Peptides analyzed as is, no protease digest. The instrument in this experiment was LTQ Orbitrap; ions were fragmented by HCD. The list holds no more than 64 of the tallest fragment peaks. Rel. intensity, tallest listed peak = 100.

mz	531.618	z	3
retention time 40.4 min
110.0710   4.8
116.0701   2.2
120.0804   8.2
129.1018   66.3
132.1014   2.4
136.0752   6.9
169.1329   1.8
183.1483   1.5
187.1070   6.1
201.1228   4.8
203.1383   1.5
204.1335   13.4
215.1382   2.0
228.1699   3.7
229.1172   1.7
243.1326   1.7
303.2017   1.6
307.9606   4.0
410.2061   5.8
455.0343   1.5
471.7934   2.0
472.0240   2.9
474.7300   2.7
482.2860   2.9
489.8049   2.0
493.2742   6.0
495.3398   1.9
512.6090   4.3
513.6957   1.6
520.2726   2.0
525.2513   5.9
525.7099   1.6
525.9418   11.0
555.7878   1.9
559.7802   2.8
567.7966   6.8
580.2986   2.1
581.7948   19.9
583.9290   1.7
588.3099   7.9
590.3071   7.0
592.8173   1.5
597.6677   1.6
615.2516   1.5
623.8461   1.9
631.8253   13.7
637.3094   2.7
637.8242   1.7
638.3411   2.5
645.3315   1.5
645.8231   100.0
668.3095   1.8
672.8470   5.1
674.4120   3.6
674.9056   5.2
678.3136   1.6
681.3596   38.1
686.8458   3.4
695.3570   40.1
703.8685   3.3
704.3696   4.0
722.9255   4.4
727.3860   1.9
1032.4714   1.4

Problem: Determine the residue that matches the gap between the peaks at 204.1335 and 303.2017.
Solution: Taking the difference yields 99.0682, in agreement with valine (V), residue mass 99.0684.

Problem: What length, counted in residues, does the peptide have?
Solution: 13 residues in total.

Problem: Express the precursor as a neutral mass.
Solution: It comes to 1591.832 Da, via (m/z − 1.00728) × 3.

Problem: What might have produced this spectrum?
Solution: DLYRRDETIQVKG
How sure: 0.99

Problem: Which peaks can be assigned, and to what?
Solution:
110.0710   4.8 ?
116.0701   2.2 ?
120.0804   8.2 ?
129.1018   66.3 ?
132.1014   2.4 ?
136.0752   6.9 immonium Y
169.1329   1.8 ?
183.1483   1.5 ?
187.1070   6.1 y2-NH3
201.1228   4.8 a2
203.1383   1.5 ?
204.1335   13.4 y2
215.1382   2.0 internal-TI
228.1699   3.7 internal-VK
229.1172   1.7 b2
243.1326   1.7 ?
303.2017   1.6 y3
307.9606   4.0 ?
410.2061   5.8 b6 2+
455.0343   1.5 ?
471.7934   2.0 ?
472.0240   2.9 ?
474.7300   2.7 b7 2+
482.2860   2.9 ?
489.8049   2.0 ?
493.2742   6.0 y12 3+
495.3398   1.9 ?
512.6090   4.3 ?
513.6957   1.6 ?
520.2726   2.0 ?
525.2513   5.9 b8 2+
525.7099   1.6 ?
525.9418   11.0 precursor-NH3 3+
555.7878   1.9 ?
559.7802   2.8 ?
567.7966   6.8 ?
580.2986   2.1 ?
581.7948   19.9 b9 2+
583.9290   1.7 ?
588.3099   7.9 ?
590.3071   7.0 ?
592.8173   1.5 y10-NH3 2+
597.6677   1.6 ?
615.2516   1.5 ?
623.8461   1.9 ?
631.8253   13.7 ?
637.3094   2.7 b10-NH3 2+
637.8242   1.7 ?
638.3411   2.5 ?
645.3315   1.5 ?
645.8231   100.0 b10 2+
668.3095   1.8 ?
672.8470   5.1 ?
674.4120   3.6 ?
674.9056   5.2 ?
678.3136   1.6 ?
681.3596   38.1 ?
686.8458   3.4 b11-NH3 2+
695.3570   40.1 b11 2+
703.8685   3.3 ?
704.3696   4.0 ?
722.9255   4.4 ?
727.3860   1.9 ?
1032.4714   1.4 b8-NH3